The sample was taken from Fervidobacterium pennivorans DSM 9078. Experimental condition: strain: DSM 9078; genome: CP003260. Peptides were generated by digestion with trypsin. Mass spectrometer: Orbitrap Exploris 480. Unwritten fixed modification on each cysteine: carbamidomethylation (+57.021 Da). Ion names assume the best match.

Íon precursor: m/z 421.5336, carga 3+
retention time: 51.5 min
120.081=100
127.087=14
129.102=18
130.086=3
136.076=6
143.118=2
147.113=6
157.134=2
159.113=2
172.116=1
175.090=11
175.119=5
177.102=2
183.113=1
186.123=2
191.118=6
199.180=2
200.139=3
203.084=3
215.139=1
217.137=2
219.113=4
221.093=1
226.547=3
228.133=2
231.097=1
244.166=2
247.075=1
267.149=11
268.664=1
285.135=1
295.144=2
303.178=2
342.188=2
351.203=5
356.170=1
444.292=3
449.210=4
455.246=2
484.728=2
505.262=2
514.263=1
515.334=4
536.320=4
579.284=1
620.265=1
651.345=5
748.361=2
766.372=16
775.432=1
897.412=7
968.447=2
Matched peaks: [(147.11, "y1 +K"), (351.20, "y3 +GF"), (536.32, "y5 +GK"), (268.66, "y5(2+)"), (651.35, "y6 +D"), (766.37, "y7 +D"), (897.41, "y8 +M"), (449.21, "y8(2+)"), (968.45, "y9 +A"), (484.73, "y9(2+)"), (295.14, "b2 +FF"), (129.10, "y1-H2O"), (130.09, "y1-NH3"), (748.36, "y7-H2O"), (267.15, "a2"), (175.09, "int. AM-CO"), (186.12, "int. GK"), (191.12, "int. FA-CO"), (203.08, "int. AM"), (219.11, "int. FA"), (247.08, "int. MD"), (120.08, "immonium F")]
Candidate sequences:
1. FFAMDDGKGFK (high, 99%)
Chemical formula: C59H83N13O16S
Monoisotopic mass: 1261.5801 Da
Share of listed intensity explained: 74%
Bond coverage: 7 of 10
Observed mass: 1261.579 Da
Order not fixed by the main ion series: G7-K8, G9-F10